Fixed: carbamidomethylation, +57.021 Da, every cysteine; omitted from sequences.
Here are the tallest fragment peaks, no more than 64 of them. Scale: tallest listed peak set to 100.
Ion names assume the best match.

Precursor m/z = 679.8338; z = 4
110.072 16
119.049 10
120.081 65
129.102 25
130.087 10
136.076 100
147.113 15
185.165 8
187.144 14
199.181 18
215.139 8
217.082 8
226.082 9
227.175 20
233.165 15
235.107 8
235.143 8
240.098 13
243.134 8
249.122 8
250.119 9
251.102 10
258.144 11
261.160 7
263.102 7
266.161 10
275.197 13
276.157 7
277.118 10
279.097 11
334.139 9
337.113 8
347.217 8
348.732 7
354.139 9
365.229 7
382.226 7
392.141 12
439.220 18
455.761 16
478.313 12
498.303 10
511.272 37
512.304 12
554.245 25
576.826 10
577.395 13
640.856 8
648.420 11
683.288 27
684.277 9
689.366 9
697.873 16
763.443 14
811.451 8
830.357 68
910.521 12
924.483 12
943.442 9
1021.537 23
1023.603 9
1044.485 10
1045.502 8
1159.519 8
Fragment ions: 147.113 [y1 +K], 276.157 [y2 +E], 439.220 [y3 +Y], 554.245 [y4 +D], 683.288 [y5 +E], 830.357 [y6 +F], 943.442 [y7 +I], 1044.485 [y8 +T], 1159.519 [y9 +D], 266.161 [b2 +HK], 365.229 [b3 +V], 478.313 [b4 +L], 648.420 [b6 +VA], 763.443 [b7 +D], 382.226 [b7^2+], 910.521 [b8 +F], 455.761 [b8^2+], 1023.603 [b9 +L], 512.304 [b9^2+], 576.826 [b10^2+ +E], 640.856 [b11^2+ +Q], 697.873 [b12^2+ +N], 129.102 [y1-H2O], 130.087 [y1-NH3], 258.144 [y2-H2O], 347.217 [b3-H2O], 689.366 [b12-NH3^2+], 187.144 [int TI-CO], 215.139 [int TI], 217.082 [int DT], 233.165 [int FL-CO], 235.107 [int DF-CO], 243.134 [int LE], 249.122 [int FE-CO], 251.102 [int YD-CO], 261.160 [int FL], 263.102 [int DF], 277.118 [int FE], 279.097 [int YD], 334.139 [int ADF], 110.072 [immonium H], 120.081 [immonium F], 136.076 [immonium Y]
Top hit: HKVLVADFLEQNYDTIFEDYEK [high]
Mods: none
Molecular formula: C125H182N28O40
Calculated mass: 2715.3068 Da
Mass error: -0.3 ppm
Matched intensity: 72%
From protein: Calcium-binding protein 39-like (CAB39L, Q9H9S4)
Protein positions: 194-215
Taxon: Homo sapiens
Neutral mass: 2715.306 Da
Residues the ladder does not order: H1-K2, V5-A6

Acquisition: The sample originates from Homo sapiens. Enzyme: trypsin. Fragmentation mode: HCD.